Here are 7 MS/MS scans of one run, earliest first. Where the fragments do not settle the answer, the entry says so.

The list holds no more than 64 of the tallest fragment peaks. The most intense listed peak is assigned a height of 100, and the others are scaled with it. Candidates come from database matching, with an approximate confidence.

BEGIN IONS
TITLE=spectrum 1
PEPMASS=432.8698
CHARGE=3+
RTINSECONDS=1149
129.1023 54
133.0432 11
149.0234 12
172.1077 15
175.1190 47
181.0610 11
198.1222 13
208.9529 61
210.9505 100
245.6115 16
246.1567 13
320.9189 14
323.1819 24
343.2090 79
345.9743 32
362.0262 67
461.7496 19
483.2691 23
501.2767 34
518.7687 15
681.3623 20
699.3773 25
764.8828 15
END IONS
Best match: SQSKS[+79.9663]PTGTPAR
Conf.: tentative, 50%
Runners-up: S[+79.9663]QSKSPTGTPAR [speculative, 20%]; SQS[+79.9663]KSPTGTPAR [speculative, 15%]
The peaks do not settle the modification site.
Neutral mass: 1295.588 Da
Peaks accounted for for the leading candidate: y3^2 (172.1077), y1 (175.1190), y2 (246.1567), y3 (343.2090), y5-18 (483.2691), y5 (501.2767), y7-18 (681.3623), y7 (699.3773)

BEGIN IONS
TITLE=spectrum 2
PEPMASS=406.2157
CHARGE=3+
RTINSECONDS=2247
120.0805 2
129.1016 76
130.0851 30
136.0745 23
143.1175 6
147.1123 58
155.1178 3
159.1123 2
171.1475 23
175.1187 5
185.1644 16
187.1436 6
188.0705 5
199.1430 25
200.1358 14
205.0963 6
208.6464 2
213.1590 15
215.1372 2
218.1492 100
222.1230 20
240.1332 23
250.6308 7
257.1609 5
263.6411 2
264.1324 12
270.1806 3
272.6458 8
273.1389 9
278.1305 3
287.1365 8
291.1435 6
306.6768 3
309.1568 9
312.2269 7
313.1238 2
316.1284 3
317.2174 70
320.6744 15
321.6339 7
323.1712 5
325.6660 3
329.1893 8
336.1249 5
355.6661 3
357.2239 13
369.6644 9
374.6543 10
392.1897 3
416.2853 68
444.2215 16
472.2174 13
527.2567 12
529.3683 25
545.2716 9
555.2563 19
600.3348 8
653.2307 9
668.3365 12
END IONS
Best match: QKS[+79.9663]YTLVVAK
Conf.: tentative, 45%
Runners-up: QKSY[+79.9663]TLVVAK [tentative, 40%]; QKSYT[+79.9663]LVVAK [speculative, 10%]
The peaks do not settle the modification site.
Neutral mass: 1215.625 Da
Peaks accounted for for the leading candidate: b2-18^2 (120.0805), y1-18 (129.1016), y1-17 (130.0851), imm(Y) (136.0745), y1 (147.1123), y3^2 (159.1123), internal VV-28 (171.1475), internal LV-28 (185.1644), internal TL-28 (187.1436), internal VV (199.1430), y4-17^2 (200.1358), y4^2 (208.6464), internal LV (213.1590), internal TL (215.1372), y2 (218.1492), b2-17 (240.1332), b2 (257.1609), internal VVA (270.1806), internal LVV (312.2269), y3 (317.2174), b5-17^2 (336.1249), y4 (416.2853), b9-17^2 (527.2567), y5 (529.3683)

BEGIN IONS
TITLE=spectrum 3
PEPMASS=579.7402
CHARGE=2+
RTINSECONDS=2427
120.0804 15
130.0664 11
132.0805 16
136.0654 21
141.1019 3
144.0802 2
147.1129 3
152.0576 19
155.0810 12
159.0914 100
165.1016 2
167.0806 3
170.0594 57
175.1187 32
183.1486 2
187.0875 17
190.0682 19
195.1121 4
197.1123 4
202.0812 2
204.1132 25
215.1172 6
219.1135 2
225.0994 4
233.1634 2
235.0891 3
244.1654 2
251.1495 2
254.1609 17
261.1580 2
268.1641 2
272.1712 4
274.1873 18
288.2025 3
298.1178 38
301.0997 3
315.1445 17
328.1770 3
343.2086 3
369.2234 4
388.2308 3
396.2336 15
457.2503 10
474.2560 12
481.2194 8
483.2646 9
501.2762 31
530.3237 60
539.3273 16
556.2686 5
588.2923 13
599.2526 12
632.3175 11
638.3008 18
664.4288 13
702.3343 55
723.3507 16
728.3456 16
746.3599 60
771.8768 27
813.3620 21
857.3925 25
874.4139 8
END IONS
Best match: WQNMGTS[+79.9663]VR
Conf.: good, 85%
Runners-up: WQNMGT[+79.9663]SVR [speculative, 10%]
The peaks do not settle the modification site.
Precursor mass error: -2.6 ppm
Cleavages seen: 4 of 8
Neutral mass: 1157.466 Da
Peaks accounted for for the leading candidate: imm(W) (159.0914), y1 (175.1187), y2 (274.1873), b2-17 (298.1178), b2 (315.1445), y3-98 (343.2086), y5-98 (501.2762), y5 (599.2526), y6-98 (632.3175), y7-98 (746.3599), y8-98 (874.4139)

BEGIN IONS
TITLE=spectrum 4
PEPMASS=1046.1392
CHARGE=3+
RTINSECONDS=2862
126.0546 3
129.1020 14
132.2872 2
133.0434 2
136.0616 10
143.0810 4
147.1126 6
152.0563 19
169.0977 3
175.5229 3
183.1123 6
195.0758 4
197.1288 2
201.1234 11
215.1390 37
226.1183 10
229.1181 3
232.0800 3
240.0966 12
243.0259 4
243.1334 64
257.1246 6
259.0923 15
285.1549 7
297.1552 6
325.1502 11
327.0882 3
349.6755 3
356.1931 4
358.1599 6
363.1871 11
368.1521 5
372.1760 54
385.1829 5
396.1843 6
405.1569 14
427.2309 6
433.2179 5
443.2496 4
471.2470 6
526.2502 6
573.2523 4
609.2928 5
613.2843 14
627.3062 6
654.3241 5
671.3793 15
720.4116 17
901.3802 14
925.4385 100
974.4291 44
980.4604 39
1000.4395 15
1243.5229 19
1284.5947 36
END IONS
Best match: IEEVSDTSSLQPQAS[+79.9663]LKQDVC[+57.0215]QSYSEK
Conf.: good, 90%
Runners-up: none close
Precursor mass error: +0.1 ppm
Cleavages seen: 10 of 26
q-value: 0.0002
Neutral mass: 3135.396 Da
Peaks accounted for: y1-18 (129.1020), imm(C(cam)) (133.0434), y1 (147.1126), internal SL-18 (183.1123), internal SL (201.1234), a2 (215.1390), internal QP (226.1183), internal EV (229.1181), b2 (243.1334), internal EE (259.0923), internal PQA (297.1552), internal EEV (358.1599), y3 (363.1871), b3 (372.1760), a4 (443.2496), b4 (471.2470), y4 (526.2502), y5 (613.2843), y16-98^2 (925.4385), y16^2 (974.4291), y8 (1000.4395), y10 (1243.5229), y23-98^2 (1284.5947)

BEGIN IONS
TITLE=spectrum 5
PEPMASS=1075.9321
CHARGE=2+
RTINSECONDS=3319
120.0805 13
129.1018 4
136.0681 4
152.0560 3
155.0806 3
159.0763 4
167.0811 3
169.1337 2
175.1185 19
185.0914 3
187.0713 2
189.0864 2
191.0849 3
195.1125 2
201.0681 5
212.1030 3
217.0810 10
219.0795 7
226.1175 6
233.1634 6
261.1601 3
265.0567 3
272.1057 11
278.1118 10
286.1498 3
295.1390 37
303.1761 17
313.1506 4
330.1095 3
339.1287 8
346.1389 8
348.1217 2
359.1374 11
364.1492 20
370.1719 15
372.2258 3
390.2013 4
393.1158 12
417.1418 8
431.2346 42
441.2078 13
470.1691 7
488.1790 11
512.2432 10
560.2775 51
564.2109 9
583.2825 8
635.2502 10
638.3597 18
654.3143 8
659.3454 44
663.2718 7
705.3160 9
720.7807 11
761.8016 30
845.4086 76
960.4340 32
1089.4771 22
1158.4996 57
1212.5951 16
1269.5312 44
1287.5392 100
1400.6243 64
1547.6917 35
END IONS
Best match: ASMSEFLES[+79.9663]EDGEVEQQR
Conf.: firm, 99%
Runners-up: none close
Precursor mass error: -0.7 ppm
Cleavages seen: 9 of 17
Neutral mass: 2149.850 Da
Peaks accounted for: imm(F) (120.0805), b2 (159.0763), y1 (175.1185), internal GE (187.0713), internal SE-28 (189.0864), internal SM-28 (191.0849), internal SM-18 (201.0681), internal SE (217.0810), internal SM (219.0795), internal FL-28 (233.1634), internal FL (261.1601), b3-18 (272.1057), y2-17 (286.1498), y2 (303.1761), internal MSE-18 (330.1095), internal SEF-18 (346.1389), internal MSE (348.1217), b4-18 (359.1374), internal SEF (364.1492), internal EFL (390.2013), y3 (431.2346), b5-18 (488.1790), y4 (560.2775), b6-18 (635.2502), y5 (659.3454), y7 (845.4086), y8 (960.4340), y9 (1089.4771), y10-98 (1158.4996), y11-98 (1287.5392), y12-98 (1400.6243), y13-98 (1547.6917)

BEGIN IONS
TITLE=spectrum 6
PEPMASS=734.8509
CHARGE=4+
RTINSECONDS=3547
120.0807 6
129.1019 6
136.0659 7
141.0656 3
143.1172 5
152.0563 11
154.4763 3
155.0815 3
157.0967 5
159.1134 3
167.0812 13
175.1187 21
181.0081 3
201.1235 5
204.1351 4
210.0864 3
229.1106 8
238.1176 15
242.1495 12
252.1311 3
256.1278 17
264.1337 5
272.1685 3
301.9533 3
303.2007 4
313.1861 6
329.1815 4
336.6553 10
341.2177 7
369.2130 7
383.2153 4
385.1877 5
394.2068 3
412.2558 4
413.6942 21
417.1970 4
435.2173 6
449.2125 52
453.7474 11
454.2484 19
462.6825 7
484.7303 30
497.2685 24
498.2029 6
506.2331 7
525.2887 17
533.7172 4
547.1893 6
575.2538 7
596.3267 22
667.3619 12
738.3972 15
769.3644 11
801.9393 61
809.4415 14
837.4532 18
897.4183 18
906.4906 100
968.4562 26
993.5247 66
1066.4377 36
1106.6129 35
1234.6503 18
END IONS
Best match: S[+79.9663]PPGAGGS[+79.9663]PPGAAVAPSALQLSPAAAAAAAHR
Conf.: firm, 99%
Runners-up: none close
Precursor mass error: +0.1 ppm
Cleavages seen: 15 of 31
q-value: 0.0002
Neutral mass: 2935.374 Da
Peaks accounted for: internal PG (155.0815), b2-98 (167.0812), y1 (175.1187), internal LS (201.1235), internal APS-18 (238.1176), internal LQ (242.1495), internal APS (256.1278), b3-98 (264.1337), internal ALQ (313.1861), internal QLS (329.1815), internal PSAL (369.2130), y3 (383.2153), internal PPGAA (394.2068), b6-98 (449.2125), y10^2 (453.7474), y4 (454.2484), y11^2 (497.2685), b7-98 (506.2331), y5 (525.2887), b6 (547.1893), y6 (596.3267), y7 (667.3619), y8 (738.3972), y17^2 (801.9393), y9 (809.4415), y18^2 (837.4532), y10 (906.4906), y11 (993.5247), b13-98 (1066.4377), y12 (1106.6129), y13 (1234.6503)

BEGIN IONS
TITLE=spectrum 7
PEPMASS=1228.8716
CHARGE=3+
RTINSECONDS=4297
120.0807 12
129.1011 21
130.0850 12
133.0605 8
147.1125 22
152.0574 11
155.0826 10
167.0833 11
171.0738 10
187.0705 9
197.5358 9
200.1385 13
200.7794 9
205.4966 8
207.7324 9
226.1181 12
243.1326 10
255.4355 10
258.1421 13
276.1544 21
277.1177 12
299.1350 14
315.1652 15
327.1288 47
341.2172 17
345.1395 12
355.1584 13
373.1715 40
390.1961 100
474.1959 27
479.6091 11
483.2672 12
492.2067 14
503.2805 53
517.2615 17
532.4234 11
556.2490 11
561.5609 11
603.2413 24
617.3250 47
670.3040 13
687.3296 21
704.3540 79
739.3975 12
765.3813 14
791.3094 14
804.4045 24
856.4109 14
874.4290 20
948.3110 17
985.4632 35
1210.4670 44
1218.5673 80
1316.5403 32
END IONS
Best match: EGSAFEDDDMLVSTTTSNLLLESEQS[+79.9663]TSNLNEK
Conf.: fair, 70%
Runners-up: EGSAFEDDDMLVSTTTSNLLLESEQST[+79.9663]SNLNEK [speculative, 10%]; EGSAFEDDDMLVSTTTSNLLLES[+79.9663]EQSTSNLNEK [speculative, 5%]
The peaks do not settle the modification site.
Neutral mass: 3683.593 Da
Peaks accounted for for the leading candidate: imm(F) (120.0807), y1-18 (129.1011), y1-17 (130.0850), y1 (147.1125), b2 (187.0705), internal LE (243.1326), y2-18 (258.1421), y2 (276.1544), internal FE (277.1177), internal SNL (315.1652), b4-18 (327.1288), internal NLL (341.2172), b4 (345.1395), y3-17 (373.1715), y3 (390.1961), b5-18 (474.1959), b5 (492.2067), y4 (503.2805), b6-18 (603.2413), y5 (617.3250), y6-17 (687.3296), y6 (704.3540), y8-98 (874.4290), b9-18 (948.3110), y11 (1316.5403)

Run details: Sample species: Homo sapiens. Proteomic and phosphoproteomic profiling of a panel of AML, esophageal and hepatocellular carcinoma cell lines, each grown in three independent cultures, to train a machine learning model that ranks anti-cancer drugs by efficacy. Runs are basal profiles without drug treatment. Experimental condition: material: cancer cell line. Protease for the digest: trypsin. Instrument: Q Exactive Plus.